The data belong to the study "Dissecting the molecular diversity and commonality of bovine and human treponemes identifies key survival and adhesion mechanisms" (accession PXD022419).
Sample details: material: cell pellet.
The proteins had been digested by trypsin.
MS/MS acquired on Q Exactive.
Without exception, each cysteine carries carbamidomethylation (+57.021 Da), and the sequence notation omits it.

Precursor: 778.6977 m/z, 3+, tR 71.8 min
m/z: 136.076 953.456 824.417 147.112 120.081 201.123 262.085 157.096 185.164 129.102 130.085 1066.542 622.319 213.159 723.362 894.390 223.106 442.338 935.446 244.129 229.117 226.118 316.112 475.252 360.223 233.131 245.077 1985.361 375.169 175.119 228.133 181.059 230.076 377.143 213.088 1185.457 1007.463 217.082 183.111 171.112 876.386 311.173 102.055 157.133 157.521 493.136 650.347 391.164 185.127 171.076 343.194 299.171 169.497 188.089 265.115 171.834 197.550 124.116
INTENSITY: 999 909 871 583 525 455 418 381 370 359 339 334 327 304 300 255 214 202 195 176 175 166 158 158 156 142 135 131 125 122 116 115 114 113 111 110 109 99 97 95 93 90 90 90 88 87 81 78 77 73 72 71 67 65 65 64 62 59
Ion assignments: y1 +K at 147.112; y3 +NV at 360.223; y4 +D at 475.252; y5 +F at 622.319; y6 +T at 723.362; y7 +T at 824.417; y8 +E at 953.456; y9 +I at 1066.542; b2 +VG at 157.096; b3 +S at 244.129; b9 at 894.390; b10 +L at 1007.463; y1-NH3 at 130.085; y3-NH3 at 343.194; y8-H2O at 935.446; b3-H2O at 226.118; b9-H2O at 876.386; a2 at 129.102; int. AL-CO at 157.133; int. AL at 185.127; int. TD at 217.082; int. LN at 228.133; int. DN at 230.076; int. DE at 245.077; int. NM[+15.9949] at 262.085; int. ALN at 299.171; int. DEA at 316.112; int. LNM[+15.9949] at 375.169; int. FDN at 377.143; Imm-E at 102.055; Imm-F at 120.081; Imm-Y at 136.076
Best hit: VGSYTDEAALNM[+15.9949]IETTFDNVK
Reliability: 99%
Alternatives: none found
PTMs: oxidation on M12 | Molecular formula: C100H156N24O38S | Precursor mass error: -0.9 ppm | Explained intensity: 72% | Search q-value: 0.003 | Protein match: D-lactate dehydrogenase (HMPREF9195_01426, A0AA87NM46)